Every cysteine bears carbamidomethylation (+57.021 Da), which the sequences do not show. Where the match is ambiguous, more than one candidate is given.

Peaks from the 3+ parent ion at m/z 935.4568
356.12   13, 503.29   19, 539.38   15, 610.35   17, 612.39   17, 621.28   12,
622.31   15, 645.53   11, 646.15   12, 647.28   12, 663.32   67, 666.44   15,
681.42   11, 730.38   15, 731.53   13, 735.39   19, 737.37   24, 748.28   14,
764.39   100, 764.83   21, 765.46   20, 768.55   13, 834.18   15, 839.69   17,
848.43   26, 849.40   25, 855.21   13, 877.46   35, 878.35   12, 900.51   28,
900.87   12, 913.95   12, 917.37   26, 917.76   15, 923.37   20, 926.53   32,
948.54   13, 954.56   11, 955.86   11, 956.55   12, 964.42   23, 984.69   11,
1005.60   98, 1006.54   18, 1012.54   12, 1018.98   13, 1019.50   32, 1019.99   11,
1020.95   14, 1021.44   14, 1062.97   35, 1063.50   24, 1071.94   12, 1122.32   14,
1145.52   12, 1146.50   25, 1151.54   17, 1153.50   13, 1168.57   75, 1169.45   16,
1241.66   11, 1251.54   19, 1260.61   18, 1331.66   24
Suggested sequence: FNLKPTAASNSDNLYYGAITCSLGAR
How sure: fairly high, 90%
Modifications: only the fixed ones
Elemental formula: C122H190N34O40S
Error: -4.0 ppm
Matched intensity: 46%
Bonds covered: 8 of 25
From protein: FACT complex subunit (AB1Y20_009890, A0AB34K595)
Protein positions: 253-278
Neutral mass: 2803.349 Da
Annotated peaks:
356.12   13 none, 503.29   19 y5 or b4, 539.38   15 none, 610.35   17 none, 612.39   17 none, 621.28   12 none,
622.31   15 none, 645.53   11 none, 646.15   12 none, 647.28   12 none, 663.32   67 y6, 666.44   15 y12++,
681.42   11 none, 730.38   15 none, 731.53   13 none, 735.39   19 none, 737.37   24 b14++, 748.28   14 none,
764.39   100 y7, 764.83   21 none, 765.46   20 none, 768.55   13 none, 834.18   15 none, 839.69   17 none,
848.43   26 none, 849.40   25 none, 855.21   13 none, 877.46   35 y8, 878.35   12 y8 iso1, 900.51   28 b16++,
900.87   12 none, 913.95   12 none, 917.37   26 none, 917.76   15 none, 923.37   20 none, 926.53   32 none,
948.54   13 y9, 954.56   11 none, 955.86   11 none, 956.55   12 none, 964.42   23 b18++, 984.69   11 none,
1005.60   98 y10, 1006.54   18 y10 iso1, 1012.54   12 none, 1018.98   13 none, 1019.50   32 none, 1019.99   11 none,
1020.95   14 b19++, 1021.44   14 none, 1062.97   35 b20-NH3++ or b20-H2O++, 1063.50   24 none, 1071.94   12 none, 1122.32   14 none,
1145.52   12 none, 1146.50   25 none, 1151.54   17 none, 1153.50   13 none, 1168.57   75 y11, 1169.45   16 y11 iso1,
1241.66   11 none, 1251.54   19 b23++, 1260.61   18 none, 1331.66   24 y12

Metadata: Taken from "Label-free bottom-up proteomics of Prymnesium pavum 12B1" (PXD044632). Taxonomy: Prymnesium parvum. The sample: strain: 12B1; material: lyophilized cell pellet; extract: tryptic peptides (urea/SDS lysate). The peptides result from digestion with trypsin. Spectra were recorded on Orbitrap Fusion using CID fragmentation. Fragment tolerance: 0.5 m/z.